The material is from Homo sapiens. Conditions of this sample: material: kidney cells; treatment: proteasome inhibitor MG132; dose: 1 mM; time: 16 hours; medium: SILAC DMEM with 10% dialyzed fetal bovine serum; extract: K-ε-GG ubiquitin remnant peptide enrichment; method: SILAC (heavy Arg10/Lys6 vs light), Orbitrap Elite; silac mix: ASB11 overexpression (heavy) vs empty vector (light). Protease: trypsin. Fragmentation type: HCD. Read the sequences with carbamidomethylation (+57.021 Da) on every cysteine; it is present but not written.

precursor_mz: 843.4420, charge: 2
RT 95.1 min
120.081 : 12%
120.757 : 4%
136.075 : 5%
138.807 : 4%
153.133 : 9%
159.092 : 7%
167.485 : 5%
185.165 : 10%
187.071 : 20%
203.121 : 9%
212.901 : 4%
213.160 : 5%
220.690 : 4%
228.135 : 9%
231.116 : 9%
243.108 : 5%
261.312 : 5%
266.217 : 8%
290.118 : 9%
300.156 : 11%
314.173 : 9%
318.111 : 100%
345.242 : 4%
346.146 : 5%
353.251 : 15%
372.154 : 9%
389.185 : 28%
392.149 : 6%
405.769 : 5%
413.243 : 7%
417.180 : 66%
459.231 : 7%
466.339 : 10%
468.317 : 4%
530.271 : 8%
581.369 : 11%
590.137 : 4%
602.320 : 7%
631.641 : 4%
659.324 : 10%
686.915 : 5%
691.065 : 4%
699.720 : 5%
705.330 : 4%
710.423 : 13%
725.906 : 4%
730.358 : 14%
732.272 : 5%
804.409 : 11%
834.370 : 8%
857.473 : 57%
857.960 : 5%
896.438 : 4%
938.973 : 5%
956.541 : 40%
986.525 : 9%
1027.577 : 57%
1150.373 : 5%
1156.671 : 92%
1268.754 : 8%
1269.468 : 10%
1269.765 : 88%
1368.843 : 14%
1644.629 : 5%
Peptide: ADMVIEAVFEDLSLK[+6.0201] (near certain, 99%)
Chemical formula: C69[13C]6H122N16O25S | Theoretical neutral mass: 1684.8689 Da | Mass error: +0.3 ppm | Matched intensity: 60% | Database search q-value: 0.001 | Order taken from the database: A1-D2
Interpreted peaks: y1 +K[+6.0201] at 153.133, y2 +L at 266.217, y3 +S at 353.251, y4 +L at 466.339, y5 +D at 581.369, y6 +E at 710.423, y7 +F at 857.473, y8 +V at 956.541, y9 +A at 1027.577, b2 +AD at 187.071, b3 +M at 318.111, b4 +V at 417.180, b5 +I at 530.271, b6 +E at 659.324, b7 +A at 730.358, a3 at 290.118, a4 at 389.185, internal VI-CO at 185.165, internal MV-CO at 203.121, internal VI at 213.160, internal MV at 231.116, internal EAV at 300.156, internal IEA at 314.173, internal DMV at 346.146, internal FED at 392.149, internal VIEA at 413.243, internal DMVI at 459.231, immonium F at 120.081